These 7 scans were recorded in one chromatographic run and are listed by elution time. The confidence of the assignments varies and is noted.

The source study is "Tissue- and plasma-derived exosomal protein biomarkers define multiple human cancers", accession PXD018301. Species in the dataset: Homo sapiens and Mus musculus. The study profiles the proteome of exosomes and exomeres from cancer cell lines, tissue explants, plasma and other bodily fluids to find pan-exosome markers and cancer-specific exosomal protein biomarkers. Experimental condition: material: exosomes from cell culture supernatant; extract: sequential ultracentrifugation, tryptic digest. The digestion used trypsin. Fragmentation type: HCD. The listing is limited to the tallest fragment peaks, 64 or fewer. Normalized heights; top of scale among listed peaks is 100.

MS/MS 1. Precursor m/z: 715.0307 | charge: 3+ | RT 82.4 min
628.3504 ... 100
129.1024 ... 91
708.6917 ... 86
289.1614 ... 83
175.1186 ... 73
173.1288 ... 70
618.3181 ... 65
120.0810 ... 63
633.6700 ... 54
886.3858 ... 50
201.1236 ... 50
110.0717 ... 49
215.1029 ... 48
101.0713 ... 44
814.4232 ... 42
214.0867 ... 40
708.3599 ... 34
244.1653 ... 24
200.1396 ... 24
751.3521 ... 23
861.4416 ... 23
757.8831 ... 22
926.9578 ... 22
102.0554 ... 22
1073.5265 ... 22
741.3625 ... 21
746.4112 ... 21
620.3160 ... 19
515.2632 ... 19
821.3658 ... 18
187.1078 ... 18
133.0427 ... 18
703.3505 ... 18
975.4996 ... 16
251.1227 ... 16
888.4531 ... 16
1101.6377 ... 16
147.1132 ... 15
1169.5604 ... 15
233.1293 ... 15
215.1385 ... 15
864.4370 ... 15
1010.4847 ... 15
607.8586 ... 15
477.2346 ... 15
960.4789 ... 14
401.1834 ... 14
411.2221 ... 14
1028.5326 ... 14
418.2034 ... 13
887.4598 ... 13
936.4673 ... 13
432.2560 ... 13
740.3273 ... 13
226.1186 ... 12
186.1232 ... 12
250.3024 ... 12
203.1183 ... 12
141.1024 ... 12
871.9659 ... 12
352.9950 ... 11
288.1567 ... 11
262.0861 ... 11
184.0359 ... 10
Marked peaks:
m/z 628.3504: y5
m/z 708.6917: p-17^3
m/z 289.1614: y2
m/z 175.1186: y1
m/z 120.0810: Imm-F
m/z 886.3858: b7
m/z 101.0713: a1
m/z 708.3599: p-18^3
m/z 926.9578: b15^2
m/z 102.0554: Imm-E
m/z 515.2632: y4
m/z 401.1834: y3-17
m/z 1028.5326: y8-17
m/z 418.2034: y3
m/z 740.3273: b6-17
Peptide call: QDRDLEEPINFRLPENR isolated at M+2, 85% or other, 15%
PTMs: none
Bonds covered: 6 of 16
Residues the ladder does not order: Q1-E7, P8-R12
Probably mixed in: ARPFPDGLAEDIDKGEVSAR [z=3] - y4 432.2560, y6 618.3181, b7 741.3625, y7 746.4112, y8 861.4416, b11 1169.5604

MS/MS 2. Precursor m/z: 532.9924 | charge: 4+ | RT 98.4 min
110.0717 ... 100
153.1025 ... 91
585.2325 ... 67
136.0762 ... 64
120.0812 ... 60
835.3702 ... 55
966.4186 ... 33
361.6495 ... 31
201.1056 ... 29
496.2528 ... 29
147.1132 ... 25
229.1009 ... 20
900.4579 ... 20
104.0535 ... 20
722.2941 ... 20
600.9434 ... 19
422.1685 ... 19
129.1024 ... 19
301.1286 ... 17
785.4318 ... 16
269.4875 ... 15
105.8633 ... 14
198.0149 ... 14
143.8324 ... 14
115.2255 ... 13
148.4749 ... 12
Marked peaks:
m/z 110.0717: Imm-H
m/z 585.2325: y4
m/z 136.0762: Imm-Y
m/z 120.0812: Imm-F
m/z 835.3702: y6
m/z 966.4186: y15^2
m/z 361.6495: y5^2
m/z 201.1056: internal PM-28
m/z 147.1132: y1
m/z 229.1009: internal PM
m/z 900.4579: b8
m/z 104.0535: Imm-M
m/z 722.2941: y5
m/z 600.9434: y14^3
m/z 422.1685: y3
m/z 129.1024: y1-18
m/z 301.1286: internal HY
Peptide call: VPMMN[Deamidated]RLGMFDLHYC[Carbamidomethyl]DK isolated at M+1, 85% or other, 15%
PTMs: deamidation on N5 and carbamidomethylation on C15
Bonds covered: 8 of 16
From protein: Alpha-1-antiproteinase (SERPINA1, P34955)
Residues: 240-256
Residues the ladder does not order: V1-P2, M4-G8, M9-D11, C15-D16

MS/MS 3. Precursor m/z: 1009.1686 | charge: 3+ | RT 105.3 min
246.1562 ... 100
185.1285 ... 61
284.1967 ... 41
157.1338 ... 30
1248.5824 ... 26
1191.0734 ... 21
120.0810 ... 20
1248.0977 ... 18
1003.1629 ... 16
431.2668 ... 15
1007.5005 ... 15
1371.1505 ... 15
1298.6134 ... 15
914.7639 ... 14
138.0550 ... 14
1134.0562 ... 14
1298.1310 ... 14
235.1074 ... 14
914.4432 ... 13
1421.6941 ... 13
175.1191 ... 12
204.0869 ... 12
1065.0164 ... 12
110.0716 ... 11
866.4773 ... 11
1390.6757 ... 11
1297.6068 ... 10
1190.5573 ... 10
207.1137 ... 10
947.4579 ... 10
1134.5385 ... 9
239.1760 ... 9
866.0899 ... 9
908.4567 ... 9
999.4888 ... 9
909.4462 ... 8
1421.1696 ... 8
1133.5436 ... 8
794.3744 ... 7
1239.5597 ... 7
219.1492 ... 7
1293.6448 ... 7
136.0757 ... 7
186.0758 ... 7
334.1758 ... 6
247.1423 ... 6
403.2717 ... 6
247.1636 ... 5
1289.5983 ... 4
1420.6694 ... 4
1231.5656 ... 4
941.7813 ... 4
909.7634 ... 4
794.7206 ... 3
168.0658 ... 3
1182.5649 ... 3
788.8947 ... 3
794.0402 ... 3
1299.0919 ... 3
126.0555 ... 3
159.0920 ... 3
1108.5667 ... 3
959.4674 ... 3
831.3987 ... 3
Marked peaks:
m/z 246.1562: y2
m/z 185.1285: b2
m/z 284.1967: b3
m/z 157.1338: a2
m/z 120.0810: Imm-F
m/z 1248.0977: y23^2
m/z 1003.1629: p-17^3
m/z 431.2668: b4
m/z 1007.5005: y19^2
m/z 1371.1505: y25^2
m/z 914.4432: b18-18^2
m/z 1421.6941: y14
m/z 175.1191: y1
m/z 1065.0164: y20^2
m/z 110.0716: Imm-H
m/z 1297.6068: y24^2
m/z 1190.5573: y22^2
m/z 947.4579: y26^3
m/z 908.4567: y7
m/z 1421.1696: y26^2+i
m/z 1133.5436: y21^2
m/z 1239.5597: y23-17^2
m/z 219.1492: internal VF-28
m/z 1293.6448: y12
m/z 247.1423: internal VF
m/z 403.2717: a4
m/z 1420.6694: y26^2
m/z 159.0920: Imm-W
m/z 1108.5667: y9
Peptide call: ALVFVDNHDNQRGHGAGGASILTFWDAR isolated at M+1, 99%
PTMs: none
Bonds covered: 14 of 27
Residues the ladder does not order: A1-L2, N10-H14, G15-A16, G17-A19, S20-I21, L22-D26

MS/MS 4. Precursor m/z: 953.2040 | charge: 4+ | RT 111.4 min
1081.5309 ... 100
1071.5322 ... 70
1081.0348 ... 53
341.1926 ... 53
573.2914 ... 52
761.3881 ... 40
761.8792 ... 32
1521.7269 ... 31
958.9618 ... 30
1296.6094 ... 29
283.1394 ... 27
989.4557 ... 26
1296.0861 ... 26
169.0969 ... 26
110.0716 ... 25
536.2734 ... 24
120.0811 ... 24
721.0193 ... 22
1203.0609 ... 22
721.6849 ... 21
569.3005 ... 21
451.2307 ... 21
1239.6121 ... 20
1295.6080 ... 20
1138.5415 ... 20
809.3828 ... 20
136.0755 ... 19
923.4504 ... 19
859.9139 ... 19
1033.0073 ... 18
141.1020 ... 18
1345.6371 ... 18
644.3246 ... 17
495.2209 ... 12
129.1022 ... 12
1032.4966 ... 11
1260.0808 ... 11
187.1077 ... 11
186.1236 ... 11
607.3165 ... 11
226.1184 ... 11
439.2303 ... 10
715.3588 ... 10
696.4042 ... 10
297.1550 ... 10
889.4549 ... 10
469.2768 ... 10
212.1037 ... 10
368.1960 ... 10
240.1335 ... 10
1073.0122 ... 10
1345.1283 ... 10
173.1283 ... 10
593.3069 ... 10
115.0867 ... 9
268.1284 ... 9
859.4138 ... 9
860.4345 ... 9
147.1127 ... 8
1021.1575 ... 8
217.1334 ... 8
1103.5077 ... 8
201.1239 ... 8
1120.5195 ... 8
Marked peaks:
m/z 1081.5309: y19^2+i
m/z 1081.0348: y19^2
m/z 341.1926: y3
m/z 573.2914: y15^3
m/z 958.9618: y17^2
m/z 283.1394: b3-18
m/z 169.0969: b2-18
m/z 110.0716: Imm-H
m/z 120.0811: Imm-F
m/z 721.0193: y19^3
m/z 569.3005: y5
m/z 1295.6080: y23^2
m/z 923.4504: y16^2
m/z 859.9139: y15^2+i
m/z 1033.0073: y18^2+i
m/z 1345.6371: y24^2+i
m/z 129.1022: y1-18
m/z 1032.4966: y18^2
m/z 1260.0808: y22^2
m/z 187.1077: b2
m/z 186.1236: y2-18
m/z 1345.1283: y24^2
m/z 859.4138: y15^2
m/z 147.1127: y1
m/z 1103.5077: b12-17
m/z 1120.5195: b12
Peptide call: VSNGAGTM[Oxidation]SVSLVADENPFAQGALRSEDC[Carbamidomethyl]FILDHGK isolated at M+1, 60% or VSNGAGTM[Oxidation]SVSLVADEN[Deamidated]PFAQGALRSEDC[Carbamidomethyl]FILDHGK, 25%
Either deamidation, or the instrument picked a heavier isotope.
From protein: Gelsolin (GSN, Q3SX14)
Residues: 252-287

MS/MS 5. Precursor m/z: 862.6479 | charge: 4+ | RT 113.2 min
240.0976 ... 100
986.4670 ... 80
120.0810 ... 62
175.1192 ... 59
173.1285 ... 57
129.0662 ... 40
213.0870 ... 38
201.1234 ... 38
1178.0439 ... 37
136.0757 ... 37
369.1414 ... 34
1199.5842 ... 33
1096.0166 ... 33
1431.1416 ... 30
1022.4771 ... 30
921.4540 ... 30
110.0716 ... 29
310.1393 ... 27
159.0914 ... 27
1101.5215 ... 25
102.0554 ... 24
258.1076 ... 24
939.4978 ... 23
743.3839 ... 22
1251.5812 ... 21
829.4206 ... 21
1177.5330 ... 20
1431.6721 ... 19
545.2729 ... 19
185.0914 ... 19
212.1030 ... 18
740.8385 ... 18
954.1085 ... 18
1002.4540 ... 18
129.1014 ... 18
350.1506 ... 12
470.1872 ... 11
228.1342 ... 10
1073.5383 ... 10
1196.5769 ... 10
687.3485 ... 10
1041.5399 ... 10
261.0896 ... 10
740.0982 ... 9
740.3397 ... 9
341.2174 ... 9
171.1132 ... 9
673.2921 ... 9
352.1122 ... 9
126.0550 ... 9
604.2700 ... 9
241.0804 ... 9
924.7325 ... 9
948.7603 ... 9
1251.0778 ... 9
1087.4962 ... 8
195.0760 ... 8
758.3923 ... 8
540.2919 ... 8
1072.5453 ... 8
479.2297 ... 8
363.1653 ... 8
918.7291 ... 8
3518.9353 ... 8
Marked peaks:
m/z 240.0976: b2-18
m/z 986.4670: y24^3
m/z 120.0810: Imm-F
m/z 175.1192: y1
m/z 213.0870: internal PD
m/z 1178.0439: y19^2+i
m/z 136.0757: Imm-Y
m/z 369.1414: b3-18
m/z 1096.0166: y18^2
m/z 1022.4771: y17^2
m/z 921.4540: y15^2
m/z 110.0716: Imm-H
m/z 310.1393: internal PPD
m/z 102.0554: a1
m/z 258.1076: b2
m/z 1251.5812: y20^2+i
m/z 829.4206: y7
m/z 1177.5330: y19^2
m/z 185.0914: internal PD-28
m/z 954.1085: y23^3
m/z 470.1872: b4-18
m/z 687.3485: y5
m/z 241.0804: b2-17
m/z 1251.0778: y20^2
m/z 1087.4962: y18-17^2
m/z 758.3923: y6
m/z 540.2919: y4
Peptide call: EQETPPDFFYFSDYERHNAEIAAFHLDR isolated at M+3, 90%
PTMs: none
Bonds covered: 13 of 27
Residues the ladder does not order: E1-Q2, E3-T4, P6-F8, S12-D13, Y14-I21, H25-D27

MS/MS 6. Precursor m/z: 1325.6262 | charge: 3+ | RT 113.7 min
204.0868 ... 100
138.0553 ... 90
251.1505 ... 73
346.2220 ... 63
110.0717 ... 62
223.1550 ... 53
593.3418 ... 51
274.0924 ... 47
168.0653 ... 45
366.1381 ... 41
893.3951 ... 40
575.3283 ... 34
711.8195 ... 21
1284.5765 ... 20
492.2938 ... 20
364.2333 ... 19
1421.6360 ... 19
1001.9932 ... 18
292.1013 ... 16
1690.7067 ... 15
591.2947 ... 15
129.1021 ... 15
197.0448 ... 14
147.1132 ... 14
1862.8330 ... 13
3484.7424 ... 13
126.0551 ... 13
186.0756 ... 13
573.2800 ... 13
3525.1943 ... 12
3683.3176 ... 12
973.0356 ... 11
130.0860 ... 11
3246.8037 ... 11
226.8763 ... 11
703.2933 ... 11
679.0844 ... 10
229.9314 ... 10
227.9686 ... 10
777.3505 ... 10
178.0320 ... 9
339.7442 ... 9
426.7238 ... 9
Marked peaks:
m/z 251.1505: b2
m/z 346.2220: b3-18
m/z 110.0717: Imm-H
m/z 223.1550: a2
m/z 593.3418: b5
m/z 893.3951: y7
m/z 575.3283: b5-18
m/z 711.8195: b13^2
m/z 1284.5765: y10
m/z 492.2938: b4
m/z 364.2333: b3
m/z 1421.6360: y11
m/z 129.1021: y1-18
m/z 147.1132: y1
m/z 130.0860: y1-17
m/z 777.3505: b14^2
Peptide call: HLIQTPSGC[Carbamidomethyl]GEQNMIGM[Oxidation]TPTVIAVHYLDSTDQWEK isolated at M+2, 75% or HLIQTPSGC[Carbamidomethyl]GEQNM[Oxidation]IGMTPTVIAVHYLDSTDQWEK isolated at M+2, 10% or other, 15%
Too few site-determining ions to place the modification firmly.
From protein: Complement C3 (C3, Q2UVX4)
Residues: 1001-1035

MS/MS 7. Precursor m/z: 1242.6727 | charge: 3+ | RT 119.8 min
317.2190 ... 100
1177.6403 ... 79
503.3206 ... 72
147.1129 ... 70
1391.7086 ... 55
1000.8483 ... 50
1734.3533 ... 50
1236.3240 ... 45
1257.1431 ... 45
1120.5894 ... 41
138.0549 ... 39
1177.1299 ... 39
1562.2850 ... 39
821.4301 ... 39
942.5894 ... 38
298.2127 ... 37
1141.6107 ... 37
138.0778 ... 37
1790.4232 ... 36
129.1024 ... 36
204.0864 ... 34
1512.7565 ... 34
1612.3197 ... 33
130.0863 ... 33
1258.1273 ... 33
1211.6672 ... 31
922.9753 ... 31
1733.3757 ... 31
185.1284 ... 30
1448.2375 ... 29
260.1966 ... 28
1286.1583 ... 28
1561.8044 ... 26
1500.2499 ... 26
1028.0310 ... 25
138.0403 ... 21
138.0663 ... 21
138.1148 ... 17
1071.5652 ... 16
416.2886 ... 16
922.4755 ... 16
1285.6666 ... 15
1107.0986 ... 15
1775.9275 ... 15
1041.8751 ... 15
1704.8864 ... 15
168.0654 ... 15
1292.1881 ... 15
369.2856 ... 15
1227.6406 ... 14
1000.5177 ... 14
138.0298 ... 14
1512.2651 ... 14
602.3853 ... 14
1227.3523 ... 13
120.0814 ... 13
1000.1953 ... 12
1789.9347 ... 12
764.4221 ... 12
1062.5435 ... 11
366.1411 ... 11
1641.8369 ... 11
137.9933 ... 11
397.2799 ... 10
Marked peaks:
m/z 317.2190: y3
m/z 1177.6403: y22^2
m/z 503.3206: y5
m/z 147.1129: y1
m/z 1391.7086: b26^2
m/z 1236.3240: p-17^3
m/z 821.4301: b15^2
m/z 942.5894: y9
m/z 298.2127: b3
m/z 1141.6107: b11
m/z 129.1024: y1-18
m/z 1512.7565: b28^2+i
m/z 130.0863: y1-17
m/z 922.9753: b17^2+i
m/z 185.1284: b2
m/z 1448.2375: b27^2
m/z 260.1966: y2
m/z 1561.8044: b29^2
m/z 416.2886: y4
m/z 922.4755: b17^2
m/z 1704.8864: y32-18^2
m/z 1292.1881: y24^2
m/z 369.2856: a4
m/z 1512.2651: b28^2
m/z 602.3853: y6
m/z 1641.8369: b15
m/z 397.2799: b4
Peptide call: IALVITDGRSDTQRDTTPLN[Deamidated]VLC[Carbamidomethyl]SPGIQVVSVGIK isolated at M+2, 85% or other, 15%
PTMs: deamidation on N20 and carbamidomethylation on C23
Bonds covered: 16 of 34
From protein: Collagen alpha-1(VI) chain (COL6A1, P12109)
Residues: 723-757
Residues the ladder does not order: I1-A2, I5-D11, T12-Q13, R14-D15, P18-G26